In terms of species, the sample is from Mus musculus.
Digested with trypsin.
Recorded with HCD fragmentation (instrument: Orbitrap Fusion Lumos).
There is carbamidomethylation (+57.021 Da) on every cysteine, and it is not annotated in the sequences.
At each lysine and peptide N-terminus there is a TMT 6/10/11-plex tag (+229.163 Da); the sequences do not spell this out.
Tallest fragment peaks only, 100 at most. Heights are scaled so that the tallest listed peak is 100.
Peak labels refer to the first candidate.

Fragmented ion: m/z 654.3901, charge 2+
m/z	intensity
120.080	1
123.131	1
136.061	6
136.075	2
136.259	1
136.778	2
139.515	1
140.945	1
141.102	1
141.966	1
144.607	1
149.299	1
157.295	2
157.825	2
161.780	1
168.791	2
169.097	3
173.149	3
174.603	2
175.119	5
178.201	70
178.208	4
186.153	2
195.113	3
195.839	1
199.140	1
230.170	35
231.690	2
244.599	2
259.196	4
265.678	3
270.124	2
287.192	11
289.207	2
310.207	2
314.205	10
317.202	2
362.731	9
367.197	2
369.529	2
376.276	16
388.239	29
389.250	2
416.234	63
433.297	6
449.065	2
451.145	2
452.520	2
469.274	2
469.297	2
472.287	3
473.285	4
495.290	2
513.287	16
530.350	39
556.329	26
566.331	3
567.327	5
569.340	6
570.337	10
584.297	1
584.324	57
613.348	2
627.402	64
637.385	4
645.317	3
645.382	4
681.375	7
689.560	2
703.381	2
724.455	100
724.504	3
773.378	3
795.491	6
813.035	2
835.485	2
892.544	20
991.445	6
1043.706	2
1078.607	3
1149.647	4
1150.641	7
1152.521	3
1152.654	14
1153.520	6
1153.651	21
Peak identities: 376.28 y1 +K, 433.30 y2 +G, 530.35 y3 +P, 627.40 y4 +P, 314.21 y4²⁺, 724.46 y5 +P, 362.73 y5²⁺, 795.49 y6 +A, 892.54 y7 +P, 287.19 b1 +G, 416.23 b2 +E, 513.29 b3 +P, 584.32 b4 +A, 681.38 b5 +P, 259.20 a1, 388.24 a2, 556.33 a4, 645.38 prec-H2O²⁺, 141.10 internal PA-CO, 169.10 internal PA, 195.11 internal PP, 230.17 whole tag
Putative peptide: GEPAPPPGK
Match confidence: 99%
Calculated mass: 1306.7651 Da
Error: +0.4 ppm
Explained intensity: 66%
Protein: Zinc finger CCCH domain-containing protein 18 (Zc3h18, Q0P678)
Protein positions: 619-627
Precursor neutral mass: 1306.766 Da
Residues whose order the peaks leave open: none